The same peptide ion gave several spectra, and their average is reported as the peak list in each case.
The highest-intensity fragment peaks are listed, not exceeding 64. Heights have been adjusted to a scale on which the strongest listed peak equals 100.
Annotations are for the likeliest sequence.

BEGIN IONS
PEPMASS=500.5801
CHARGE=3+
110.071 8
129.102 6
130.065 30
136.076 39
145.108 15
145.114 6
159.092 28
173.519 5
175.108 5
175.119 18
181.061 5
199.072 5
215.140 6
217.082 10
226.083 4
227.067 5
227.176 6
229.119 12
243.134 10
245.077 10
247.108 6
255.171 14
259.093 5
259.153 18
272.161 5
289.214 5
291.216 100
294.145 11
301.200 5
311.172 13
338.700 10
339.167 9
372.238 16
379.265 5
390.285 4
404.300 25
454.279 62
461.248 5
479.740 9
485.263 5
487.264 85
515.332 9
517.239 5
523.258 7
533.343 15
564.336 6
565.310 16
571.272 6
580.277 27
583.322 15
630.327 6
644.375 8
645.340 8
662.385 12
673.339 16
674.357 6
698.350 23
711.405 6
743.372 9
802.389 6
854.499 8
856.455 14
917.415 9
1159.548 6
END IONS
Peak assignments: 291.216 -> y1; 454.279 -> y2; 583.322 -> y3; 698.350 -> y4; 259.153 -> b1; 372.238 -> b2; 487.264 -> b3; 673.339 -> b4; 802.389 -> b5; 917.415 -> b6; 565.310 -> y3-H2O; 645.340 -> a4; 217.082 -> int(ED-CO); 227.067 -> int(ED-H2O); 229.119 -> int(ID); 245.077 -> int(ED); 136.076 -> immonium Y; 159.092 -> immonium W; 145.108 -> intact tag
Suggested sequence: (+144.10)-NIDWEDEYK(+144.10)
Est. probability: 99%
Modified residues: an iTRAQ 4-plex tag on the N-terminus and an iTRAQ 4-plex tag on K9; Theoretical neutral mass: 1498.7184 Da; Explained intensity: 55%; Cleavages seen: 8 of 8; Order taken from the database: none

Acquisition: The biological source of the sample is Plasmodium falciparum. The fragmentation method was HCD.